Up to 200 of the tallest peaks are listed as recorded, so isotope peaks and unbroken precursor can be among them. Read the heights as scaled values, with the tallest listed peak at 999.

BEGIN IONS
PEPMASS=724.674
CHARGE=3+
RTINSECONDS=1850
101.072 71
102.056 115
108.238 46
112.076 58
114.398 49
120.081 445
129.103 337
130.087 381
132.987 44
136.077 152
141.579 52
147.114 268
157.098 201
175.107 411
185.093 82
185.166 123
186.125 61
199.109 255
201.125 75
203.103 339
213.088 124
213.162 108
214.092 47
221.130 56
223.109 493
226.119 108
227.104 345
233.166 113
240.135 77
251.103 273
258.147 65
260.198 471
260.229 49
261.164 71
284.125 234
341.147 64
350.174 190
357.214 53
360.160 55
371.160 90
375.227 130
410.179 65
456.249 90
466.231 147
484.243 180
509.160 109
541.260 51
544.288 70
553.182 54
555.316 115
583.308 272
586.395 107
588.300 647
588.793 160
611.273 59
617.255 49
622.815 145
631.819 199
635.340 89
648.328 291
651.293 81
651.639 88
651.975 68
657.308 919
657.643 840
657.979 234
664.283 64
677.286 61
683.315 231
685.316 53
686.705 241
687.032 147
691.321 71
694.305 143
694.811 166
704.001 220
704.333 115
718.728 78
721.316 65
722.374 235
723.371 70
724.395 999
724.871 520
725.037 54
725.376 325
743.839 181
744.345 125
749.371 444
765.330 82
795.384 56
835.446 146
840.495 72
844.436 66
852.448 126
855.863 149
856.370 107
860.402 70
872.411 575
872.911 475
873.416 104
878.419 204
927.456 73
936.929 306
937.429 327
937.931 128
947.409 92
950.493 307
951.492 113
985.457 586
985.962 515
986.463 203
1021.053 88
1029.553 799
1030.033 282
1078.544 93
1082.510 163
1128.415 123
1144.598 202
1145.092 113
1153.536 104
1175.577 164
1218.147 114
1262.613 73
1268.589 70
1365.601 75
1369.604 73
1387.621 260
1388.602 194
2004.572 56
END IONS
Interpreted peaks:
* 147.11 = y(1) +K
* 260.20 = y(2) +L
* 375.23 = y(3) +D
* 648.33 = y(6) +GTD
* 749.37 = y(7) +T
* 878.42 = y(8) +E
* 1082.51 = y(10) +GF
* 1153.54 = y(11) +A
* 1387.62 = y(13) +PD(na)
* 694.31 = y(13) 2+
* 743.84 = y(14) 2+ +V
* 872.41 = y(17) 2+ +GSI
* 936.93 = y(18) 2+ +E
* 985.46 = y(19) 2+ +P
* 657.31 = y(19) 3+
* 203.10 = b(2) +TT
* 129.10 = y(1)-H2O
* 130.09 = y(1)-NH3
* 357.21 = y(3)-H2O
* 860.40 = y(8)-H2O
* 1369.60 = y(13)-H2O
* 185.09 = b(2)-H2O
* 175.11 = a(2)
* 240.14 = int GSI-H2O
* 258.15 = int GSI
* 284.13 = int PEG
* 371.16 = int PEGS
* 484.24 = int PEGSI
* 583.31 = int PEGSIV
* 102.06 = imm(E)
* 120.08 = imm(F)
* 657.64 = y(19) 3+ 13C
* 657.98 = y(19) 3+ 13C2
* 694.81 = y(13) 2+ 13C
* 744.35 = y(14) 2+ 13C
* 872.91 = y(17) 2+ 13C
* 873.42 = y(17) 2+ 13C2
* 937.43 = y(18) 2+ 13C
* 937.93 = y(18) 2+ 13C2
* 985.96 = y(19) 2+ 13C
* 986.46 = y(19) 2+ 13C2
Best hit: TTPEGSIVPDAGFETGTDDLK plus a sodium ion in place of a proton (+21.982 Da), site not determined (prob. 90%)
Protein: Dissimilatory adenylylsulfate reductase beta subunit (SAMN02745219_03057, A0A1M6L4Y0) | Location: 106-126

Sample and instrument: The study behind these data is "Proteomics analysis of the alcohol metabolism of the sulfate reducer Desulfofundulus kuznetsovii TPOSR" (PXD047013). This sample is of Desulfofundulus sp. TPOSR origin. The sample: strain: TPOSR (DSM 110707); genome: GCF_011393055.1; material: cells; treatment: lactate (20 mM) as electron donor; time: mid-exponential phase. The proteins were cleaved with trypsin. The instrument in this experiment was Orbitrap Exploris 480; ions were fragmented by HCD.